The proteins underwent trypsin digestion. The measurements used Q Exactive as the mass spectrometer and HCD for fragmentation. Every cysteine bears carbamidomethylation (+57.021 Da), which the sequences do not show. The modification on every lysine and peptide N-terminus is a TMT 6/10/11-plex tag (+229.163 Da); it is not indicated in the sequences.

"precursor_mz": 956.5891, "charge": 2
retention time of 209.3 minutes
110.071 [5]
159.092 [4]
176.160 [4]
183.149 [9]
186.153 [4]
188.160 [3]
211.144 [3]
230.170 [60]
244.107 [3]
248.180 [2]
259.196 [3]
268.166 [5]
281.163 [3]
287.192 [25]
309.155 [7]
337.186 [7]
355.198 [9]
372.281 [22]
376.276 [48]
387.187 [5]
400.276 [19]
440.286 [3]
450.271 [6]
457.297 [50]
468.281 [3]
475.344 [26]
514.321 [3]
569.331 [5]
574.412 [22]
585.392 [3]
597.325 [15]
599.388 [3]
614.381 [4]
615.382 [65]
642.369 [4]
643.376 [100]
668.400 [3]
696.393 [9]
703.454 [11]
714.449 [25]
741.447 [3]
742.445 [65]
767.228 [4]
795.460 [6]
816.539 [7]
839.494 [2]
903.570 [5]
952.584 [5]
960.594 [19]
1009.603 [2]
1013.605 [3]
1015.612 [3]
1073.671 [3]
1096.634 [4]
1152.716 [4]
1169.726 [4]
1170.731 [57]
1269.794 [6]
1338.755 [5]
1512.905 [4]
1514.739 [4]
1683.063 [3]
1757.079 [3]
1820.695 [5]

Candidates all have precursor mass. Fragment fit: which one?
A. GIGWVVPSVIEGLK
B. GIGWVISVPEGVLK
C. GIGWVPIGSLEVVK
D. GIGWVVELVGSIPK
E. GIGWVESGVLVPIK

Candidate C.

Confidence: very strong
Peak annotations:
y1 376.28
y2 475.34
y3 574.41
y4 703.45
y5 816.54
y6 903.57
y7 960.59
y8 1073.67
y9 1170.73
y10 1269.79
y12 1512.91
b1 287.19
b2 400.28
b3 457.30
b4 643.38
b5 742.45
b6 839.49
b7 952.58
b8 1009.60
b9 1096.63
b11 1338.76
y9-18 1152.72
a1 259.20
a2 372.28
a4 615.38
a5 714.45
internal PI-28 183.15
internal PI 211.14
internal GW 244.11
internal PIG 268.17
internal PIGS 355.20
internal GSLE 387.19
internal PIGSL 468.28
internal PIGSLE 597.33
immonium W 159.09
whole tag 230.17